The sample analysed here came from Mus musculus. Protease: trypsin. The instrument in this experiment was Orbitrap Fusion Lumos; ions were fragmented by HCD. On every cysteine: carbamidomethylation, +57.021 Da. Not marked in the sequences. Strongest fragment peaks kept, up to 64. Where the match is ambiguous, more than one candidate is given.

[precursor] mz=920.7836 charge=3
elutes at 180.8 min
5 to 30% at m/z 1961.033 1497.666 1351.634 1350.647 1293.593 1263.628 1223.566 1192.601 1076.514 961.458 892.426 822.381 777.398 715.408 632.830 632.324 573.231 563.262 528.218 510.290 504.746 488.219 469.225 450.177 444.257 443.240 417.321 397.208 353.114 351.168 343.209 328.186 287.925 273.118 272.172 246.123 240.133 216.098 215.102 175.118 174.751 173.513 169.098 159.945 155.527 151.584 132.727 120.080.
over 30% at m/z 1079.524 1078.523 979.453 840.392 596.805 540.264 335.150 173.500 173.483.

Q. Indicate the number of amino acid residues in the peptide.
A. Length: 27 residues.

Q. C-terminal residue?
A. Residue: arginine (R).

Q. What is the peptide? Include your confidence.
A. MPGTDAPGIPAALAFGSQVSDTLLDCR
Probability correct: 95%
Alternative assignments: none in contention

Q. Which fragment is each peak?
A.
979.453 → y8
840.392 → b9
1079.524 → b12
335.150 → y2
1078.523 → y9
450.177 → y3
240.133 → int. PAA
777.398 → y6
1350.647 → y12
563.262 → y4
892.426 → y7
1263.628 → b14
1192.601 → b13
961.458 → y8-H2O
1293.593 → y11
573.231 → b6
822.381 → b9-H2O
175.118 → y1
169.098 → int. AP
216.098 → int. SQ
273.118 → int. GSQ
120.080 → imm F

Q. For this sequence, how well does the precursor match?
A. Calculation gives m/z 920.7826, hence an error of +1.1 ppm.

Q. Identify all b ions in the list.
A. b6, b9, b12, b13 and b14.

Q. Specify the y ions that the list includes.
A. y1, y2, y3, y4, y6, y7, y8, y9, y11 and y12.